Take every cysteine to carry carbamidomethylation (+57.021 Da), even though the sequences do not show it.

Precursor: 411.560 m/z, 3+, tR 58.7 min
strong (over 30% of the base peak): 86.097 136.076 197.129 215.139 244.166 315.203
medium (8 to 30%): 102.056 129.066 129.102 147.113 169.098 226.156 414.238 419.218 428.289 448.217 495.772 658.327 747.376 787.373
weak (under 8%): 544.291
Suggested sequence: EIYRNEIAPK
Conf.: very strong
Other possibilities: none found
Formula: C55H89N15O17
Protein: Large ribosomal subunit protein uL5 (rplE, Q88QM3)
Location: 6-15
Organism: Pseudomonas putida
Precursor neutral mass: 1231.658 Da
Order not shown by the fragments: E1-I2, R4-E6
Marked peaks:
* 147.113 = y1+
* 244.166 = y2+
* 315.203 = y3+
* 428.289 = y4+
* 414.238 = y7++
* 495.772 = y8++
* 129.102 = y1-H2O+
* 226.156 = y2-H2O+
* 544.291 = b4-H2O+
* 658.327 = b5-H2O+
* 787.373 = b6-H2O+
* 102.056 = a1+
* 215.139 = a2+
* 169.098 = int AP
* 86.097 = imm(L/I)
* 136.076 = imm(Y)

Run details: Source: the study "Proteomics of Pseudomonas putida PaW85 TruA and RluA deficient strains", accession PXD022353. In terms of species, the sample is from Pseudomonas putida KT2440. The sample: strain: PaW85 (KT2440 isogenic); material: whole cells; genotype: truA deletion; medium: M9 glucose + casamino acids; time: mid-log phase. Cleaved with trypsin. The measurements were made on LTQ Orbitrap XL.